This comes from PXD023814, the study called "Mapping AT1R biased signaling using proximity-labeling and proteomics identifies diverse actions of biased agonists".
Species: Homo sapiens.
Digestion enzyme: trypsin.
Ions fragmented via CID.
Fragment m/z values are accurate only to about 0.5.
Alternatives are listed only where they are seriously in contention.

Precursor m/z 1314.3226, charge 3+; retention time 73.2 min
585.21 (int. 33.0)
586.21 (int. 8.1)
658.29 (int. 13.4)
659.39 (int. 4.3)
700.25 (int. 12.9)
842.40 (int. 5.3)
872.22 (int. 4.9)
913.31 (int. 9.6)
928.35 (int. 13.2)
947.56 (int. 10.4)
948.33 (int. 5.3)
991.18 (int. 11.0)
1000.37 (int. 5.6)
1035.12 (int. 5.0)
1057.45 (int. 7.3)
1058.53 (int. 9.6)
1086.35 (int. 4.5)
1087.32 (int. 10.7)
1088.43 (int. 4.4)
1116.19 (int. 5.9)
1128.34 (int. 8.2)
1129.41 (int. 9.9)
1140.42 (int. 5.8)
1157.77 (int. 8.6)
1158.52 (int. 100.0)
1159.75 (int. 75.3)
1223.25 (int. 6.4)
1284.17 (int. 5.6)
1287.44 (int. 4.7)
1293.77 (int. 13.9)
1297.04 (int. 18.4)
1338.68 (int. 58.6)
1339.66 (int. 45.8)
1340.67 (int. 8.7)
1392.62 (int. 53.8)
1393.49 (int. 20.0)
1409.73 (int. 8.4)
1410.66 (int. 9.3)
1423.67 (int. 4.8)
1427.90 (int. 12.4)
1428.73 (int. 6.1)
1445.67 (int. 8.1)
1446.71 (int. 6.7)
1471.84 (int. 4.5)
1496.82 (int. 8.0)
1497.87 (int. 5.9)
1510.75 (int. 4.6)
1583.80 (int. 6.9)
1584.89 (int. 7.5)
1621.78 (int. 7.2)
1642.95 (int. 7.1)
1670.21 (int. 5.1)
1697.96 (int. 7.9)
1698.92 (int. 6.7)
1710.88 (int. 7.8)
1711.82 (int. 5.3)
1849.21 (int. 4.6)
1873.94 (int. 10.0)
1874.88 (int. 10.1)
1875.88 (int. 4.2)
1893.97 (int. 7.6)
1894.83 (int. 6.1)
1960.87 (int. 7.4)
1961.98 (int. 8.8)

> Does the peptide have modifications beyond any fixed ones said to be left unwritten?
Yes. Modification list: a TMT 6/10/11-plex tag on the N-terminus.

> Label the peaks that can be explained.
585.21 (y5); 700.25 (y6); 928.35 (y8); 1057.45 (y9); 1128.34 (y10); 1338.68 (y12); 1409.73 (y13); 1496.82 (y14); 1583.80 (y15); 1893.97 (y18); 947.56 (y18 2+); 991.18 (y19 2+); 1116.19 (y21 2+); 1392.62 (y27 2+); 1427.90 (y28 2+); 658.29 (b4); 842.40 (b6); 913.31 (b7); 1000.37 (b8); 1087.32 (b9); 1158.52 (b10); 1423.67 (b13); 1510.75 (b14); 1710.88 (b16); 1873.94 (b17); 1960.87 (b18); 1223.25 (b23 2+); 1140.42 (b10-H2O); 586.21 (y5 isotope); 659.39 (b4 isotope); 1088.43 (b9 isotope); 1339.66 (y12 isotope); 1410.66 (y13 isotope); 1497.87 (y14 isotope); 1711.82 (b16 isotope); 1874.88 (b17 isotope); 1894.83 (y18 isotope); 1961.98 (b18 isotope)

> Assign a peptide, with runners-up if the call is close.
* (+229.16)-AEPMPSASSAPPASSLYSSPVNSSAPLAEDIDPELAR (99%)

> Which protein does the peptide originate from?
Hepatocyte growth factor-regulated tyrosine kinase substrate (HGS, O14964), residues 292 to 328.

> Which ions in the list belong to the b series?
b4, b6, b7, b8, b9, b10, b13, b14, b16, b17, b18 and b23.